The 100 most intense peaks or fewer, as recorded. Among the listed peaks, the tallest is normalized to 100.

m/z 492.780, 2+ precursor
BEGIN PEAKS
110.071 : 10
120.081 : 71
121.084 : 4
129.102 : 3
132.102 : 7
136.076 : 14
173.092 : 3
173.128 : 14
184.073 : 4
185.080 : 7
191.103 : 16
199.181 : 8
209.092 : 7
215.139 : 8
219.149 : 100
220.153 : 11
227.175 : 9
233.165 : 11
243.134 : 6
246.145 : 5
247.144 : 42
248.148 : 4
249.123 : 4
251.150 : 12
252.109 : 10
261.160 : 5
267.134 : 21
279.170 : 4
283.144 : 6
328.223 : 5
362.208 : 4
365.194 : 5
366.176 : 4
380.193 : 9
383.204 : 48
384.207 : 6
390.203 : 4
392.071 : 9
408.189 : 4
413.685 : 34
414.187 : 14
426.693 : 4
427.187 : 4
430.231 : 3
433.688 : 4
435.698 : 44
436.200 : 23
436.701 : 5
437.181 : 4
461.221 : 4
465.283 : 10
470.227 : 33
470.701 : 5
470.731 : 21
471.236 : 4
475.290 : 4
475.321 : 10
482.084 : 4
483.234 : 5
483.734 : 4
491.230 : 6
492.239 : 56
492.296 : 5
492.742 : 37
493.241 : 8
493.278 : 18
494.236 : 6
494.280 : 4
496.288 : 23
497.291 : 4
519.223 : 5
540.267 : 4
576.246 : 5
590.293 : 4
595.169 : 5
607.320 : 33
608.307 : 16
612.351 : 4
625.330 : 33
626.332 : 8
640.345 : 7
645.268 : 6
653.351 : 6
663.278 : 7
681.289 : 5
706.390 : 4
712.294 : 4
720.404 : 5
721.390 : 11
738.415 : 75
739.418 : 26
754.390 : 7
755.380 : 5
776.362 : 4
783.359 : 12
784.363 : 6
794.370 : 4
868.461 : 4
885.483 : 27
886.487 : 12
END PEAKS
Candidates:
1. VFLEIHNI	95%
2. VFIELNHI	5%
Mods: none
Theoretical neutral mass: 983.5440 Da
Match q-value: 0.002
Protein: Phosphatidylinositol-3-phosphate phosphatase MTMR1 (MTMR1, Q13613)
Protein positions: 370-377
Species: Homo sapiens
Labelled peaks for the leading candidate: 110.071: imm. H; 120.081: imm. F; 121.084: imm. F 13C; 132.102: y1; 215.139: internal LE-CO; 219.149: a2; 220.153: a2 13C; 233.165: internal FL-CO; 243.134: internal LE; 246.145: y2; 247.144: b2; 248.148: b2 13C; 251.150: internal IH; 252.109: internal HN; 261.160: internal FL; 365.194: y3-H2O; 366.176: y3-NH3; 380.193: internal EIH; 383.204: y3; 384.207: y3 13C; 390.203: internal FLE; 493.278: internal LEIH; 494.236: internal EIHN; 494.280: internal LEIH 13C; 496.288: y4; 497.291: y4 13C; 607.320: y5-H2O; 608.307: y5-NH3; 625.330: y5; 626.332: y5 13C; 720.404: y6-H2O; 738.415: y6; 739.418: y6 13C; 868.461: y7-NH3; 885.483: y7; 886.487: y7 13C

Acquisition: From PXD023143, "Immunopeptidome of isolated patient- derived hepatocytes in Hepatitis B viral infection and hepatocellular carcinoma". Source organism: Homo sapiens. Experimental condition: extract: HLA-I bound peptides (immunoprecipitation). Digestion enzyme: none used. MS2 spectra: HCD, acquired on Orbitrap Fusion Lumos.